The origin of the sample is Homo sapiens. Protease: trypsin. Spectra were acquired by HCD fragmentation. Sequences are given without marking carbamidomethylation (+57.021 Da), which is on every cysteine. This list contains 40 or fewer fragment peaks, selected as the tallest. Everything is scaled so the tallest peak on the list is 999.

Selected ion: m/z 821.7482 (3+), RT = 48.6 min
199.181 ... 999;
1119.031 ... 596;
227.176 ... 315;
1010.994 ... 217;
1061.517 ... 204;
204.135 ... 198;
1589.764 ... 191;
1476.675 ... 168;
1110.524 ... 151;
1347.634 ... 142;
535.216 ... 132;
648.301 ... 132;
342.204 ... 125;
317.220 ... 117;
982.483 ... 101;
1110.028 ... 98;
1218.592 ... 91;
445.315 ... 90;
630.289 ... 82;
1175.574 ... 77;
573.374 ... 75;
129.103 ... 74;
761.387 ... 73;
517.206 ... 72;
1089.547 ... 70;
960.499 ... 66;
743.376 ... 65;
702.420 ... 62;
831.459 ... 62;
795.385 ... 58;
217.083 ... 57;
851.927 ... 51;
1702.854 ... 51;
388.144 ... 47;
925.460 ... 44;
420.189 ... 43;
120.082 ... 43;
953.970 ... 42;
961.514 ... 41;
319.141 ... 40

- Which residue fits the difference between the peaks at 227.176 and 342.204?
  For a gap of 115.028, the match is aspartate (D), with residue mass 115.027.

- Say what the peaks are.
  204.135: y2; 317.220: y3; 445.315: y4; 573.374: y5; 702.420: y6; 831.459: y7; 960.499: y8; 1089.547: y9; 1218.592: y10; 1347.634: y11; 1476.675: y12; 1589.764: y13; 795.385: y13++; 1702.854: y14; 851.927: y14++; 925.460: y15++; 953.970: y16++; 982.483: y17++; 1010.994: y18++; 1061.517: y19++; 1119.031: y20++; 1175.574: y21++; 227.176: b2; 342.204: b3; 761.387: b8; 129.103: y1-H2O; 1110.028: y20-H2O++; 1110.524: y20-NH3++; 743.376: b8-H2O; 199.181: a2; 217.083: internal DT; 319.141: internal GGGF; 120.082: imm. F

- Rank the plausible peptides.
  IIDTGGGFILEEEEEEEQKIGK
Confidence: 0.99
Close rivals: none found

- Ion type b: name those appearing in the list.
  b2, b3 and b8.